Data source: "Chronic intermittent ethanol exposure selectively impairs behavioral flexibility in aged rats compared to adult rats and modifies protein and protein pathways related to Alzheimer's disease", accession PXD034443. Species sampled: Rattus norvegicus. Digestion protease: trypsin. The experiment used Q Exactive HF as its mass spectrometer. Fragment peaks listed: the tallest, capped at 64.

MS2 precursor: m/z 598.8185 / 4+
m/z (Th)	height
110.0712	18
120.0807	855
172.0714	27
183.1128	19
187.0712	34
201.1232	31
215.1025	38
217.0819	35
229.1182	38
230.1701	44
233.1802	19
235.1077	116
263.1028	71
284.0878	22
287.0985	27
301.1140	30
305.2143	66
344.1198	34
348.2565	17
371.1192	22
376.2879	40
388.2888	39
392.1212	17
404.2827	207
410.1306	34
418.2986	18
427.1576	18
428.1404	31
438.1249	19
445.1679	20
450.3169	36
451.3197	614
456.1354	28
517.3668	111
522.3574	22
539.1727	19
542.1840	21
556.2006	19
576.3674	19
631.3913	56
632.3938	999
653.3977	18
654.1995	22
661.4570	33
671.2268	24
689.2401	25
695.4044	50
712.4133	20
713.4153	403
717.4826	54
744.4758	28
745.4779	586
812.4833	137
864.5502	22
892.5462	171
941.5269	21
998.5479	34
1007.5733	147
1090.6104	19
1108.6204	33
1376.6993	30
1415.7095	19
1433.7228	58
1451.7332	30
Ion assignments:
451.3197: y1 +K(+304.21)
713.4153: y3 +DF
812.4833: y4 +V
941.5269: y5 +E
998.5479: y6 +G
404.2827: b1 +(+304.21)-V
517.3668: b2 +I
632.3938: b3 +D
745.4779: b4 +I
892.5462: b5 +F
1007.5733: b6 +D
1108.6204: b7 +T
1451.7332: b11
695.4044: y3-H2O
1090.6104: b7-H2O
1376.6993: b10-H2O
1433.7228: b11-H2O
376.2879: a1
717.4826: a4
864.5502: a5
172.0714: internal-GN
187.0712: internal-GE
201.1232: internal-ID-CO
215.1025: internal-VD
217.0819: internal-DT
229.1182: internal-ID
235.1077: internal-FD-CO
263.1028: internal-FD
287.0985: internal-DGN
301.1140: internal-NGE
344.1198: internal-DGNG
120.0807: F immonium
305.2143: intact tag
Peptide candidates:
- (+304.21)-VIDIFDTDGNGEVDFK(+304.21) (confidence 99%)
Modifications: a TMTpro tag on the N-terminus and a TMTpro tag on K16 | Formula: C95[13C]14H168N20[15N]4O35 | Bond coverage: 12 of 15 | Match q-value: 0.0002 | Protein match: Calcineurin subunit B type 1 (Ppp3r1, P63100) | Residues: 58-73 | Neutral mass: 2391.245 Da | Order not shown by the fragments: D8-N10, D14-F15